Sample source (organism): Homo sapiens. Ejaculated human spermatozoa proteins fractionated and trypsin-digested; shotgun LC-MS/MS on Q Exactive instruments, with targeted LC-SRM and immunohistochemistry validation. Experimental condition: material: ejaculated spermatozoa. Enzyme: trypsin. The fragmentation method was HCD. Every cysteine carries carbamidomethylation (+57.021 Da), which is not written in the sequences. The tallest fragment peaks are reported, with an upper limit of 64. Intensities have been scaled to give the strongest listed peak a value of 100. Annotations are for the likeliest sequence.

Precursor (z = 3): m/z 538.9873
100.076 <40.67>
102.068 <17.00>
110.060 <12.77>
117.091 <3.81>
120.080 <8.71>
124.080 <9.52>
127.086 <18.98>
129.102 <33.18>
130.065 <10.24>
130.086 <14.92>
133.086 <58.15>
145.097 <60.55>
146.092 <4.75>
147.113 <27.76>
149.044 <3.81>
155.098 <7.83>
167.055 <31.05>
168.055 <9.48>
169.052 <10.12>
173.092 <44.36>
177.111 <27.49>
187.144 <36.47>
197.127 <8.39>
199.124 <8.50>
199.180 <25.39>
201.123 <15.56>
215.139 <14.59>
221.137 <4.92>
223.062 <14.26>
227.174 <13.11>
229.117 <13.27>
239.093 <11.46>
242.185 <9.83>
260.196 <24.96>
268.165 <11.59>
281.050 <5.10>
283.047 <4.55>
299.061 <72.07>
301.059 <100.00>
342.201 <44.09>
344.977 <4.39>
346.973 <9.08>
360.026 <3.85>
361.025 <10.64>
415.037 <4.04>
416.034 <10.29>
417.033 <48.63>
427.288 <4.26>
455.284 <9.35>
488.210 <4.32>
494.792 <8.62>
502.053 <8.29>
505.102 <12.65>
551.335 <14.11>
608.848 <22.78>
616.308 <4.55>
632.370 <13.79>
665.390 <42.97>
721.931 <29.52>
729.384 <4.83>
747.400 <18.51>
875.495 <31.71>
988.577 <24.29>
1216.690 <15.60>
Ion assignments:
129.10,y1-H2O
130.09,y1-NH3
145.10,a2
147.11,y1
173.09,b2
242.19,y2-H2O
260.20,y2
268.17,b3-H2O
342.20,int. ILD
455.28,int. ILDI
488.21,int. DSWV
494.79,y8^2
551.34,y9^2
608.85,y10^2
632.37,y5
665.39,y11^2
721.93,y12^2
729.38,y6-H2O
747.40,y6
875.50,y7
988.58,y8
1216.69,y10
Leading candidate: ATILDIIKDSWVLK (prob. 0.99)
Mods: none
Molecular formula: C76H127N17O21
Monoisotopic mass: 1613.9392 Da
Precursor mass error: +0.5 ppm
Backbone bonds with an ion: 10 of 13
Measured neutral mass: 1613.940 Da